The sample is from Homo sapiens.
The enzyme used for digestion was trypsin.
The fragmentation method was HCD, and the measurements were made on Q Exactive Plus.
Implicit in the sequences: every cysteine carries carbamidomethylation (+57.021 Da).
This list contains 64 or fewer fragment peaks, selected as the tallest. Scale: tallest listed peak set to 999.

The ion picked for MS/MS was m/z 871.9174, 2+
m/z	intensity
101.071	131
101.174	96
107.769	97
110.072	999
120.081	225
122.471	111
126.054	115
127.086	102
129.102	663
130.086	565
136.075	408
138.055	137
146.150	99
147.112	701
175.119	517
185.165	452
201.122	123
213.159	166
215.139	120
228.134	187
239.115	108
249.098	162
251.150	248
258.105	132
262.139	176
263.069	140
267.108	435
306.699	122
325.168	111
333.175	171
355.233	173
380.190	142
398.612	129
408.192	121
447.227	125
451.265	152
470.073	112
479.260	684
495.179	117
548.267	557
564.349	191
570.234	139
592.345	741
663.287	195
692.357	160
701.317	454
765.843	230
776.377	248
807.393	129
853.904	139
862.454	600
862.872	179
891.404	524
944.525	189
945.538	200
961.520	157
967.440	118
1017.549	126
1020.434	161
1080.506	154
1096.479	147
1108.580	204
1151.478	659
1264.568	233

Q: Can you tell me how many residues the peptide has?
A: 15 residues long.

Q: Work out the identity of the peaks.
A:
- y1 +K, 147.112
- y2 +D, 262.139
- y3 +A, 333.175
- y5 +TN, 548.267
- y6 +D, 663.287
- y7 +L, 776.377
- y8 +D, 891.404
- y10 +ME, 1151.478
- y11 +I, 1264.568
- y12^2+ +H, 701.317
- y13^2+ +E, 765.843
- b2 +VI, 213.159
- b4 +EH, 479.260
- b5 +I, 592.345
- y1-18, 129.102
- y1-17, 130.086
- a2, 185.165
- a4, 451.265
- a5, 564.349
- internal EH-28, 239.115
- internal EH-18, 249.098
- internal HI, 251.150
- internal EH, 267.108
- internal IEH, 380.190
- H immonium, 110.072

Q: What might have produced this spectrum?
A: VIEHIMEDLDTNADK [0.99]